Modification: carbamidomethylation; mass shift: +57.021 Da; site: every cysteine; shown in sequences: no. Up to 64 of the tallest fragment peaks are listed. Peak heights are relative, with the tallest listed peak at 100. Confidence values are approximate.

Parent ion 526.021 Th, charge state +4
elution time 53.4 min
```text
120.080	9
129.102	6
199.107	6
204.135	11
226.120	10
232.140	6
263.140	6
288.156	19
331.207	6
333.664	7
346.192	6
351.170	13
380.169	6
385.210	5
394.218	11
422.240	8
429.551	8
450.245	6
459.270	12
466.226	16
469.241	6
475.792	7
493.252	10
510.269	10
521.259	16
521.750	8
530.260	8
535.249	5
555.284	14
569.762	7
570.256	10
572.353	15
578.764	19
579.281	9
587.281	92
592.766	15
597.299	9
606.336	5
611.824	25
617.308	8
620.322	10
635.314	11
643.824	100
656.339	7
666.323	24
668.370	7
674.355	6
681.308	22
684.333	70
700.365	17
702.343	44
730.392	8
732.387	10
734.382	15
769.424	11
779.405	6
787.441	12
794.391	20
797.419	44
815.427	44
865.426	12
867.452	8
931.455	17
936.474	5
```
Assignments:
y1-H2O: 129.10
y2: 204.14
internal SSL: 288.16
y3: 351.17
internal NQH: 380.17
y11+++: 429.55
y8++: 466.23
internal LNQH: 493.25
b4-H2O: 510.27
y9-NH3++: 521.75
y9++: 530.26
y10-CH4SO++: 555.28
y10-NH3++: 578.76
y10++: 587.28
b5-H2O: 597.30
y11-CH4SO++: 611.82
y6-CH4SO: 617.31
y16+++: 620.32
y11-NH3++: 635.31
y11++: 643.82
y12-CH4SO++: 668.37
y6: 681.31
b6-H2O: 684.33
y12++: 700.37
b6: 702.34
y7-CH4SO: 730.39
y7: 794.39
b7-H2O: 797.42
b7: 815.43
y8-CH4SO: 867.45
y8: 931.46
Hits:
1. ELRESSLLNQHICAVM(+15.99)GK - confident, 99%
Modified residues: oxidation on M16
Share of listed intensity explained: 70%
Bonds covered: 10 of 17
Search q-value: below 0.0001
Order not fixed by the main ion series: E1-L2, R3-S6, C13-V15, G17-K18

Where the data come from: The protease used was trypsin. Mass spectrometer: Orbitrap Fusion Lumos. Fragmentation method: HCD.